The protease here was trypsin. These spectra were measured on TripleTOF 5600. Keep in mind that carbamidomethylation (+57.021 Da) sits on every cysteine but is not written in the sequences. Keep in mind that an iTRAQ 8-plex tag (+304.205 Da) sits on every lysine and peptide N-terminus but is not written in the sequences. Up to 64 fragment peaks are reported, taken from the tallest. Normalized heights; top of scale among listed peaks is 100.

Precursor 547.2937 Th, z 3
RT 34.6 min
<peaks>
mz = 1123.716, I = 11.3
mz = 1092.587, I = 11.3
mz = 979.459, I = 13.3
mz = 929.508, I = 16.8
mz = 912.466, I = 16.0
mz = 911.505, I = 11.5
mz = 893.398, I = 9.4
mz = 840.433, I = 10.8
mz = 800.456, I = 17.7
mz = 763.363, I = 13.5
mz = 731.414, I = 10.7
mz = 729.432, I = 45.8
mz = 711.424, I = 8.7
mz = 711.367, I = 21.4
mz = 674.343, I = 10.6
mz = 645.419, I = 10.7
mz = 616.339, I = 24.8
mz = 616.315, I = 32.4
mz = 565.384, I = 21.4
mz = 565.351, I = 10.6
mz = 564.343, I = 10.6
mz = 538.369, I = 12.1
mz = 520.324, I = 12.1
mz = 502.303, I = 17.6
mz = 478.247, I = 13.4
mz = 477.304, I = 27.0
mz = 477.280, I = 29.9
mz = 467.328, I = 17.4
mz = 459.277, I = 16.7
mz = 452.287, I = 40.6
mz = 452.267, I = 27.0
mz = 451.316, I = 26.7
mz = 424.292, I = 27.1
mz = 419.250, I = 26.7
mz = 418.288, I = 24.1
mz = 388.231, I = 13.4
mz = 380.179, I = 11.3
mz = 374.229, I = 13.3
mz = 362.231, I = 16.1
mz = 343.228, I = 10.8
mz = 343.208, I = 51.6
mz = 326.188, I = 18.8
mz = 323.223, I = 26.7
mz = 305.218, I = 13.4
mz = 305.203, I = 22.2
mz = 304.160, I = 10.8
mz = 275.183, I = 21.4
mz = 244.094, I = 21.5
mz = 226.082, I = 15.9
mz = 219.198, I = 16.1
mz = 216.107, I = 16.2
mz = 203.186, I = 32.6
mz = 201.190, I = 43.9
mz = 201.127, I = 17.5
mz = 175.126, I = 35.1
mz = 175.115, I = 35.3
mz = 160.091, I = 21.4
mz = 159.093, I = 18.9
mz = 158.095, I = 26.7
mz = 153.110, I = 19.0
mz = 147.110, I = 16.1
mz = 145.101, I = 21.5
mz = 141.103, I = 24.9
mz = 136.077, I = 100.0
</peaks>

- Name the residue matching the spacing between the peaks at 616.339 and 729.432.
  The distance between the peaks is 113.093, which fits the residue mass of leucine or isoleucine (L/I), 113.084.

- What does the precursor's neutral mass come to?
  From (m/z − 1.00728) × 3 we get 1638.859 Da.

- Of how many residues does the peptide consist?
  Length: 12 residues.

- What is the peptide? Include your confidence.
  TAAYEALNEVVR, 99%

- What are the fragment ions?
  y4: 502.303
y5: 616.339
y6: 729.432
y7: 800.456
y8: 929.508
y9: 1092.587
b2: 477.304
b5: 840.433
y1-NH3: 158.095
y6-H2O: 711.424
y8-H2O: 911.505
y8-NH3: 912.466
Y immonium: 136.077